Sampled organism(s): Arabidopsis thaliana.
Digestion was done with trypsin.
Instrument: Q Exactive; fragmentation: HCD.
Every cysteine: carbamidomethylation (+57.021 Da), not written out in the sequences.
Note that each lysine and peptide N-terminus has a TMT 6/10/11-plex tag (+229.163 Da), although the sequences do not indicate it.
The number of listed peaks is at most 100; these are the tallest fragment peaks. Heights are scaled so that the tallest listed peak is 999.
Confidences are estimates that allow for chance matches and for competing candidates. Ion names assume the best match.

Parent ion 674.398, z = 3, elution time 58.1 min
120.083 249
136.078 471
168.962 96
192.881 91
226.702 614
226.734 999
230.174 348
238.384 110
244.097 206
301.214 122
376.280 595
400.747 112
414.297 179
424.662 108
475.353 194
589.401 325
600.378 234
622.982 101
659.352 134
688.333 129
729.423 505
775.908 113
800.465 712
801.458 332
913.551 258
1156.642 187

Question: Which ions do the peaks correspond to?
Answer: 136.08 imm(Y) | 230.17 intact tag | 244.10 internal QD | 301.21 b1 | 376.28 y1 | 414.30 b2 | 475.35 y2 | 589.40 y3 | 600.38 b3 | 729.42 b4 | 800.47 b5 | 801.46 b5 13C | 913.55 b6 | 1156.64 b8

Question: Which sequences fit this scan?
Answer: AIWEAIQDYLNVK 99%

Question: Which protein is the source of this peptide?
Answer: Proline--tRNA ligase, chloroplastic/mitochondrial (OVA6, Q9FYR6), residues 104 to 116; number of other genes with the same peptide: 1.

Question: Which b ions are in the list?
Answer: b1, b2, b3, b4, b5, b6 and b8.

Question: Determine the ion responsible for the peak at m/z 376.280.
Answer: Ion y1 is the peak at m/z 376.280: the last residue (K), charge 1+.

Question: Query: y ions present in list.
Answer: y1, y2 and y3.